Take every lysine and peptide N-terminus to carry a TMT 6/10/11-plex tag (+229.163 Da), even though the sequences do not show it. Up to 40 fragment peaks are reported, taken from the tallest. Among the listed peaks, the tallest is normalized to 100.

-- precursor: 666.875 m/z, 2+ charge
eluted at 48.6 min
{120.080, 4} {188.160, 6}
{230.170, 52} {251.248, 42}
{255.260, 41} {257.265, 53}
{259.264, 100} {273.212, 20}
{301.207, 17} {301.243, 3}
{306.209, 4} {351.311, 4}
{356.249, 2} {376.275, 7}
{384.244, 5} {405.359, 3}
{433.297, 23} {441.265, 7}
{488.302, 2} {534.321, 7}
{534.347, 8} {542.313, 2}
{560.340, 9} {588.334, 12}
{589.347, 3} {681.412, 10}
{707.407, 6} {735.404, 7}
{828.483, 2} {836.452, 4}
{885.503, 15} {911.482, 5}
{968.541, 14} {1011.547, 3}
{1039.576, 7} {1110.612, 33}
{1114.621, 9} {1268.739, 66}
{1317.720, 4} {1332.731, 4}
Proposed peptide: AM[+15.9949]GFFTGK (prob. 99%)
PTMs: oxidation on M2
Chemical formula: C56[13C]8H99N11[15N]2O15S
Calculated mass: 1331.7313 Da
Bonds covered: 7 of 7
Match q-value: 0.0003
Precursor neutral mass: 1331.735 Da
Annotation:
m/z 376.275: y1
m/z 433.297: y2
m/z 534.347: y3
m/z 681.412: y4
m/z 828.483: y5
m/z 885.503: y6
m/z 301.207: b1
m/z 968.541: y7-64
m/z 384.244: b2-64
m/z 441.265: b3-64
m/z 588.334: b4-64
m/z 735.404: b5-64
m/z 836.452: b6-64
m/z 273.212: a1
m/z 1332.731: parent
m/z 120.080: immonium F
m/z 230.170: intact tag

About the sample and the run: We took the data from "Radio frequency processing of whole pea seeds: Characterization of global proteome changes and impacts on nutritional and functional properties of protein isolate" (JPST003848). Taxon: Lathyrus oleraceus subsp. oleraceus. Conditions of this sample: material: seed protein isolate. Proteins were cut into peptides with trypsin. The instrument in this experiment was Q Exactive.